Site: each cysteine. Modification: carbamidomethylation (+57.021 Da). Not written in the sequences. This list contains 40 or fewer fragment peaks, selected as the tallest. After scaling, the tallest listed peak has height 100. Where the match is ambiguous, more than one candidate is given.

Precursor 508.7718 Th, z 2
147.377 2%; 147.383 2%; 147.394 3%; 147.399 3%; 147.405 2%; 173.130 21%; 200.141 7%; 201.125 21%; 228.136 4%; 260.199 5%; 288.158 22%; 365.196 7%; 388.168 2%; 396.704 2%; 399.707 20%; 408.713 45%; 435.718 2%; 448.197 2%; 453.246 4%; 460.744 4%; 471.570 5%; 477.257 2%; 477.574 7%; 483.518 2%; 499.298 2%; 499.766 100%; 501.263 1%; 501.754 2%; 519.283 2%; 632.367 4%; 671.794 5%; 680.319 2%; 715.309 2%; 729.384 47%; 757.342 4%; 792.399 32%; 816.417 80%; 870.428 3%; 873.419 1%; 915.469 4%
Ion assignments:
m/z 260.20: y2
m/z 729.38: y6
m/z 365.20: y6^2+
m/z 816.42: y7
m/z 408.71: y7^2+
m/z 201.13: b2
m/z 288.16: b3
m/z 757.34: b7
m/z 870.43: b8
m/z 399.71: y7-18^2+
m/z 173.13: a2
m/z 499.77: prec-18^2+
Suggested sequence: SLSPEQDIK - tentative, 60%
Observed mass: 1015.529 Da

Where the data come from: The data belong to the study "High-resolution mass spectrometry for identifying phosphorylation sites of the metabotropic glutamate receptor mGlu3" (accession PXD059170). Species of origin: Homo sapiens. Proteolytic enzyme: trypsin. MS/MS on Orbitrap Fusion, fragmentation by CID.